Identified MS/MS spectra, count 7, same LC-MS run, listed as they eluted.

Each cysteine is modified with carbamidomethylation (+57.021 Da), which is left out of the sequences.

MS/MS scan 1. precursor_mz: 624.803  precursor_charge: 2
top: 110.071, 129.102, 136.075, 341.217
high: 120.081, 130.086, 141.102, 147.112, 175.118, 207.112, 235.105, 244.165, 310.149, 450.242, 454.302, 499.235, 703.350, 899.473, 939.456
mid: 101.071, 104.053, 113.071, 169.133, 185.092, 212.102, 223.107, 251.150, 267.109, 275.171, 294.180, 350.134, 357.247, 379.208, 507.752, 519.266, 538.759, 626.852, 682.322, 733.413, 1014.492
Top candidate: YADPVNAHYAK [90%]
Fragment matches:
- H immonium, 110.071
- y1-H2O+, 129.102
- y1-NH3+, 130.086
- Y immonium, 136.075
- y1+, 147.112
- a2+, 207.112
- b2+, 235.105
- b3+, 350.134
- y8++, 450.242
- y9-NH3++, 499.235
- y9++, 507.752
- internal PVNAH, 519.266
- y6+, 703.350
- y8+, 899.473
- y9+, 1014.492

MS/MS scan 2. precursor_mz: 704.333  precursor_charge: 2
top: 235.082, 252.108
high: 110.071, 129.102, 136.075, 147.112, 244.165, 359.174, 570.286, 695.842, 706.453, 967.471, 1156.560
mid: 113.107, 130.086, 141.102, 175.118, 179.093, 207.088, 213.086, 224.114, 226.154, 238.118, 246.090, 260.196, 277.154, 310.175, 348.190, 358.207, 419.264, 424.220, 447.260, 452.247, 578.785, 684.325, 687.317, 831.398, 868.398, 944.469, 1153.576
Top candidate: NHPDIFNPDNPK [99%]
Fragment matches:
- H immonium, 110.071
- y1-H2O+, 129.102
- y1-NH3+, 130.086
- y1+, 147.112
- internal PD, 213.086
- a2+, 224.114
- y2-H2O+, 226.154
- b2-NH3+, 235.082
- y2+, 244.165
- b2+, 252.108
- y3+, 358.207
- y5+, 570.286
- y10++, 578.785
- y6+, 684.325
- y7+, 831.398
- y10+, 1156.560

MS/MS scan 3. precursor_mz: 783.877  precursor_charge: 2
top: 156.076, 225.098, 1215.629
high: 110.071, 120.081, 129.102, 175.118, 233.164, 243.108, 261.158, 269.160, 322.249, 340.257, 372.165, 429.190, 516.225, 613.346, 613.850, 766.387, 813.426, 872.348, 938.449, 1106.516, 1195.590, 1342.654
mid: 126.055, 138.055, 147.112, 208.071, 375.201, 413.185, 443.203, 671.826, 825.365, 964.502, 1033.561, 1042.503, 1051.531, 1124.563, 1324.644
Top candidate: SHFASSHALICISH [99%]
Fragment matches:
- H immonium, 110.071
- F immonium, 120.081
- y1+, 156.076
- b2+, 225.098
- y2+, 243.108
- b3+, 372.165
- b8++, 413.185
- b4+, 443.203
- y4+, 516.225
- y12++, 671.826
- y7+, 813.426
- b8+, 825.365
- b9+, 938.449
- b10+, 1051.531
- y11+, 1195.590
- b12+, 1324.644
- y12+, 1342.654

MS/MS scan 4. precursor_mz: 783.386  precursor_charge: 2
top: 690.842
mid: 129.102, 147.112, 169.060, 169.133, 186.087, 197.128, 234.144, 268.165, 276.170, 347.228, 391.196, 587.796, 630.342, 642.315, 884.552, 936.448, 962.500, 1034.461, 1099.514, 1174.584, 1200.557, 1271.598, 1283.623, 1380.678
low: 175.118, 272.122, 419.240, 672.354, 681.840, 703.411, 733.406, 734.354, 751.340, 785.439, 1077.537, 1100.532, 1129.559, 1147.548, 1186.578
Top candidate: GQPPGPCLEGPELSK [99%]
Fragment matches:
- y1-H2O+, 129.102
- y1+, 147.112
- b2-NH3+, 169.060
- b2+, 186.087
- y2+, 234.144
- y3+, 347.228
- y6+, 630.342
- y12++, 642.315
- y13-H2O++, 681.840
- y13++, 690.842
- y10+, 1129.559
- y11+, 1186.578
- y12+, 1283.623
- y13+, 1380.678

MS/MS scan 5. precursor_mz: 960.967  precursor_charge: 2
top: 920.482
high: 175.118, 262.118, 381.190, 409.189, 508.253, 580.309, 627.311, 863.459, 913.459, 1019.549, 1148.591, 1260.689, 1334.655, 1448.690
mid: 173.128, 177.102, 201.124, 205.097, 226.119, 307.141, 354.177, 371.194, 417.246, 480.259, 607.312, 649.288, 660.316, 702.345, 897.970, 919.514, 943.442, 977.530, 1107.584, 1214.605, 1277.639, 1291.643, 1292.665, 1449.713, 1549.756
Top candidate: SIGNTNGEEVGPSVYLER [99%]
Fragment matches:
- a2+, 173.128
- y1+, 175.118
- b2+, 201.124
- b4-H2O+, 354.177
- y3+, 417.246
- y4+, 580.309
- y7+, 863.459
- y8+, 920.482
- y9+, 1019.549
- y10+, 1148.591
- y11+, 1277.639
- y12+, 1334.655
- y13+, 1448.690
- y14+, 1549.756

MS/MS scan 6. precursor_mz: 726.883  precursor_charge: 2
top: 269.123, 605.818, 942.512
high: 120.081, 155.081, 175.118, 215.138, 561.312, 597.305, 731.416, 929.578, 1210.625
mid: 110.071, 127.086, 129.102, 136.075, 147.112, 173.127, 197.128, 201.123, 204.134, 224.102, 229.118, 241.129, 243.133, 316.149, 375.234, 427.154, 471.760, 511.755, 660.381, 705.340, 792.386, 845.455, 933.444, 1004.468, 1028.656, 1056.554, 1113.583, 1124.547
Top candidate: ELPGNPNAVWTVR [99%]
Fragment matches:
- internal PG-CO, 127.086
- internal PG, 155.081
- internal TV-CO, 173.127
- y1+, 175.118
- internal TV, 201.123
- a2+, 215.138
- b2+, 243.133
- internal PGN, 269.123
- y3+, 375.234
- y8++, 471.760
- y4+, 561.312
- y11-NH3++, 597.305
- y11++, 605.818
- y5+, 660.381
- y6+, 731.416
- y7+, 845.455
- y8+, 942.512
- y9+, 1056.554
- y10+, 1113.583
- y11+, 1210.625

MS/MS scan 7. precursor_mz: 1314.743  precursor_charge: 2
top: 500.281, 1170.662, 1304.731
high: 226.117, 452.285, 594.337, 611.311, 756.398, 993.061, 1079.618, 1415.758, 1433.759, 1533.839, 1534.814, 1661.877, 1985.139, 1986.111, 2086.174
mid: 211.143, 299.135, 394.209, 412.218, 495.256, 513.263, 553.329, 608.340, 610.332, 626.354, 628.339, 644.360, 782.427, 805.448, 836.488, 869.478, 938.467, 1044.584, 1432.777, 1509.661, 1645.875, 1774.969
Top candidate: ISAASITPLLQTQPQPLLQQPQQK [99%]
Fragment matches:
- internal PL, 211.143
- internal QP, 226.117
- b5-H2O+, 412.218
- internal PLLQ, 452.285
- y4+, 500.281
- internal PLLQT, 553.329
- y5-NH3+, 611.311
- b7-H2O+, 626.354
- y5+, 628.339
- b7+, 644.360
- y6+, 756.398
- b9-H2O+, 836.488
- y7+, 869.478
- y17++, 993.061
- y9+, 1079.618
- y21-NH3++, 1170.662
- y11+, 1304.731
- y12-NH3+, 1415.758
- y12+, 1432.777
- y13+, 1533.839
- y14+, 1661.877
- y15+, 1774.969
- y17+, 1985.139
- y18+, 2086.174

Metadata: The sample under study is from Homo sapiens. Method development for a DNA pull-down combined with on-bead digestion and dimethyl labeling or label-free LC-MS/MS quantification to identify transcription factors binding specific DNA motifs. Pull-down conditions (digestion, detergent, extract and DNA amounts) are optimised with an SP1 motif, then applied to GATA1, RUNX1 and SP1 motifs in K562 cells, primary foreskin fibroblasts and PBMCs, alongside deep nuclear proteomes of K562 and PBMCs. The data were collected using HCD fragmentation.